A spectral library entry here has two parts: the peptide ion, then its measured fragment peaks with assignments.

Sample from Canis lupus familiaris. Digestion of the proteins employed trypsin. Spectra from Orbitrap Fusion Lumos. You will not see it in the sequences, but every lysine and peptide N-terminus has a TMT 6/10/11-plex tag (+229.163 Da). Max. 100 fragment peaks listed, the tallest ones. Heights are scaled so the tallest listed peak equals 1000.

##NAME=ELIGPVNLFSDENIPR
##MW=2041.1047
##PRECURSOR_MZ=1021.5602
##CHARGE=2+
|Product m/z|int|Ion|
|---|---|---|
|102.830|53||
|104.870|48||
|112.666|73||
|132.932|63||
|158.490|65||
|175.119|82|y_1|
|186.153|86||
|207.308|80||
|230.170|398|tag ion|
|241.769|73||
|241.787|77||
|255.145|143|y_2-NH3|
|266.427|79||
|272.172|312|y_2|
|322.302|93||
|331.218|337|a_1|
|359.213|1000|b_1|
|444.303|345|a_2|
|460.745|91||
|472.297|766|b_2|
|494.283|99||
|499.302|90|y_4|
|557.387|122|a_3|
|585.381|572|b_3|
|628.342|405|y_5|
|642.402|328|b_4|
|681.637|96||
|693.610|94||
|838.528|143|b_6|
|953.565|145||
|981.977|121||
|1221.017|94||
|1401.720|274||
|1457.741|344|y_13|
|1458.742|800||
|1571.826|377||
|1572.414|106||
|1684.893|283||
|1886.965|99||
|1888.000|223||
Probability: 99%